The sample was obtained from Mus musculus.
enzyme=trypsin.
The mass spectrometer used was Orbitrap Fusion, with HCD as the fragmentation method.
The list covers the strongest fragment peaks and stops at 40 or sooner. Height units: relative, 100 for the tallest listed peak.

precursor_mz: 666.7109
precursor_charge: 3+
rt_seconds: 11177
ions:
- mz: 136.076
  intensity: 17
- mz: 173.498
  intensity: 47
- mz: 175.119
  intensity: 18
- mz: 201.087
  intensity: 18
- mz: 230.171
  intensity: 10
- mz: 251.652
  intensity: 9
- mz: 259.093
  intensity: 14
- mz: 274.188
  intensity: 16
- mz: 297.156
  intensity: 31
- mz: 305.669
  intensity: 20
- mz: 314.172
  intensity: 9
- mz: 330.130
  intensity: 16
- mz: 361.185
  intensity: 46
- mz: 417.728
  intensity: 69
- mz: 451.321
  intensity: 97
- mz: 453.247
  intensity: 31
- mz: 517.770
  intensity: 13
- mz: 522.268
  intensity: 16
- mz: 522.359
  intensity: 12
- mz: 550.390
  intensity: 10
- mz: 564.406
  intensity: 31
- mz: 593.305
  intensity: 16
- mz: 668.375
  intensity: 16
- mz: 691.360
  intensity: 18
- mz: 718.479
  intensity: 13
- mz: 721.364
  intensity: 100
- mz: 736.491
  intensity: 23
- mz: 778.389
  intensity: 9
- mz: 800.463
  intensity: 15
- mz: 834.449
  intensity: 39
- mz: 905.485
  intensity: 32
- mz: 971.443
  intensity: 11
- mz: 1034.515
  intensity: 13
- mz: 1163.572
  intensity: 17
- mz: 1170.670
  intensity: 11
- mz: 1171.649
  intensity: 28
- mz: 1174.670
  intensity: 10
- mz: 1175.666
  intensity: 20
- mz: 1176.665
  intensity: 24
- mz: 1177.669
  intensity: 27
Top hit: (+304.21)-GC(+57.02)AQLAEEVATLK(+304.21), probability 99%
Mods: a TMTpro tag on the N-terminus, carbamidomethylation on C2 and a TMTpro tag on K13
Chemical formula: C74[13C]14H150N18[15N]4O27S
Precursor mass error: -0.2 ppm
Bonds covered: 9 of 12
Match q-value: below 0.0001
Precursor neutral mass: 1997.111 Da
Fragment assignments:
201.087 → int(AE)
259.093 → int(EE)
314.172 → int(LAE)
330.130 → int(AEE)
451.321 → y1
522.268 → b2
564.406 → y2
593.305 → b3
718.479 → y4-H2O
721.364 → b4
736.491 → y4
834.449 → b5
905.485 → b6
1163.572 → b8